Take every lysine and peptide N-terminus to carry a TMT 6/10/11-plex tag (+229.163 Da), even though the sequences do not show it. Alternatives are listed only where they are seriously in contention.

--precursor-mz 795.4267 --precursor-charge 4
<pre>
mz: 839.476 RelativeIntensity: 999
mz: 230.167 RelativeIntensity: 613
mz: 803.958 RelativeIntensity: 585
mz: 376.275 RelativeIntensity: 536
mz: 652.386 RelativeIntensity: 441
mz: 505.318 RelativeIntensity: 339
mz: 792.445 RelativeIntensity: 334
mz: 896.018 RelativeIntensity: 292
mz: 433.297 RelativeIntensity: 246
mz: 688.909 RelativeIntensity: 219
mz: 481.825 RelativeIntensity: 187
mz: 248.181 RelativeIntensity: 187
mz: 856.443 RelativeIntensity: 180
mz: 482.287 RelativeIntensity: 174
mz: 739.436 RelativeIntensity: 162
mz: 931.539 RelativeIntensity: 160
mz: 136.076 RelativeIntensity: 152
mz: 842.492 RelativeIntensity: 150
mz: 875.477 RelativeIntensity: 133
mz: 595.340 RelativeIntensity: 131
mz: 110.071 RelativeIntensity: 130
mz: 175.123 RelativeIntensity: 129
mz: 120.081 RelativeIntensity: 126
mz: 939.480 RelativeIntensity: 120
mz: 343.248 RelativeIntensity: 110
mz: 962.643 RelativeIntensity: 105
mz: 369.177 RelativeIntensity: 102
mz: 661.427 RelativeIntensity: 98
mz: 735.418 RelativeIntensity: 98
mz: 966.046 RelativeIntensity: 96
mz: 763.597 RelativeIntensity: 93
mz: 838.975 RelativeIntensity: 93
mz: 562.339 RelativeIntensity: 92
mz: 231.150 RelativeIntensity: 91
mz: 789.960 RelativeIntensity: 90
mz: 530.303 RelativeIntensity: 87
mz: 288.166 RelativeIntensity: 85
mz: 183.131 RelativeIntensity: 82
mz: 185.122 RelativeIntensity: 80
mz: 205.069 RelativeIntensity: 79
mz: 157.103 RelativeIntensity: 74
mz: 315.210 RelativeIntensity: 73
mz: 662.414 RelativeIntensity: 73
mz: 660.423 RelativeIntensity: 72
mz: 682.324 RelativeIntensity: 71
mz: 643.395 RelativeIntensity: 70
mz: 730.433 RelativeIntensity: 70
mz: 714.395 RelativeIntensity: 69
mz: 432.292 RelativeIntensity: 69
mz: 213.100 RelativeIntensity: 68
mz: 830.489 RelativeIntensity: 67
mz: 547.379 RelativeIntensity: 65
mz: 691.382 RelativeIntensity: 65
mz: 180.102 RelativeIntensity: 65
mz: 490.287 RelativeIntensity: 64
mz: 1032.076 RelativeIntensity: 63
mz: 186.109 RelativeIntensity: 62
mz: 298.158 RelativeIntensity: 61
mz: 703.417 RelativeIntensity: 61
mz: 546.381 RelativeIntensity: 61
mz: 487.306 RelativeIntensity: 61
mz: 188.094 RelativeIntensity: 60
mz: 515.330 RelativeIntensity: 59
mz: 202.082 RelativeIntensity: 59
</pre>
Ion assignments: 376.275 [y1 +K] | 505.318 [y2 +E] | 652.386 [y3 +F] | 856.443 [y5 +GM(ox)] | 432.292 [b3^2+ +IYK] | 962.643 [b4 +V] | 481.825 [b4^2+] | 688.909 [b8^2+] | 739.436 [b9^2+ +T] | 803.958 [b10^2+ +E] | 839.476 [b11^2+ +A] | 896.018 [b12^2+ +L] | 931.539 [b13^2+ +A] | 1032.076 [b15^2+ +SN] | 487.306 [y2-18] | 735.418 [y4-64] | 792.445 [y5-64] | 939.480 [y6-64] | 730.433 [b9-18^2+] | 966.046 [b14-18^2+] | 202.082 [int. SN] | 120.081 [imm. F] | 136.076 [imm. Y]
Hits:
* IYKVPSTETEALASNLM(ox)GM(ox)FEK: 99%
Chemical formula: C133[13C]12H235N28[15N]3O43S2
Calculated mass: 3177.6910 Da
From protein: Rab GDP dissociation inhibitor (GDI1, A0A3Q2HND7)
Observed mass: 3177.678 Da
Order not shown by the fragments: I1-K3, P5-E8, S14-N15, L16-M17, G18-M19

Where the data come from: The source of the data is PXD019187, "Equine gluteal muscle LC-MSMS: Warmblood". The sample is from Equus caballus. Proteolysis: trypsin. These spectra were measured on Q Exactive HF.